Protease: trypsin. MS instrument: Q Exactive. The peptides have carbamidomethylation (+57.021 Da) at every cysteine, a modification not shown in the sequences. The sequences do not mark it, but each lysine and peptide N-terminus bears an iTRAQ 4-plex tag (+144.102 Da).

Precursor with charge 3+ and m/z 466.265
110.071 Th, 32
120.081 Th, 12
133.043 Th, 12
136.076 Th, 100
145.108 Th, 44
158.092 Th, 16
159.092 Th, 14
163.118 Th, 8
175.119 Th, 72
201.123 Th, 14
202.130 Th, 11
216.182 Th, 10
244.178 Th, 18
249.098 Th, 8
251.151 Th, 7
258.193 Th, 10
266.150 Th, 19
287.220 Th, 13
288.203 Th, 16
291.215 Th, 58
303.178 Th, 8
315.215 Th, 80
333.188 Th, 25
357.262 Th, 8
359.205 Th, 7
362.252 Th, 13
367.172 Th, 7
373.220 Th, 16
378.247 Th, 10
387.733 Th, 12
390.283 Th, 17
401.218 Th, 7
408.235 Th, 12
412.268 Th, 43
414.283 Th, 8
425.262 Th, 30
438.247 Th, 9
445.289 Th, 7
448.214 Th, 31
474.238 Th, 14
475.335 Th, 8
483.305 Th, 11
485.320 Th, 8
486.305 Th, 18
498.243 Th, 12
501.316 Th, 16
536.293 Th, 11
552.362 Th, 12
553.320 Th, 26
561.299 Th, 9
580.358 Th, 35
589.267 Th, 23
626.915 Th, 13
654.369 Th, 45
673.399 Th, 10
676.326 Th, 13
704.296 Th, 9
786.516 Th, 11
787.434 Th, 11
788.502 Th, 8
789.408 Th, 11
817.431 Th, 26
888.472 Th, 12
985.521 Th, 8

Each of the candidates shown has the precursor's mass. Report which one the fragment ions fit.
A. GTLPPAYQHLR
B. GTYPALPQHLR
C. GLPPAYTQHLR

C
b and y ions matched: 7 for A, 6 for B and 12 for C.

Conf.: confident, 99%
Peak identities:
mz,ion
110.071,imm(H)
136.076,imm(Y)
145.108,tag ion
158.092,y1-NH3
175.119,y1
202.130,b1
251.151,HL internal
266.150,PPA internal
287.220,a2
288.203,y2
315.215,b2
367.172,TQH internal
408.235,y3-NH3
412.268,b3
425.262,y3
536.293,y4-NH3
552.362,a5
553.320,y4
580.358,b5
654.369,y5
817.431,y6
888.472,y7
985.521,y8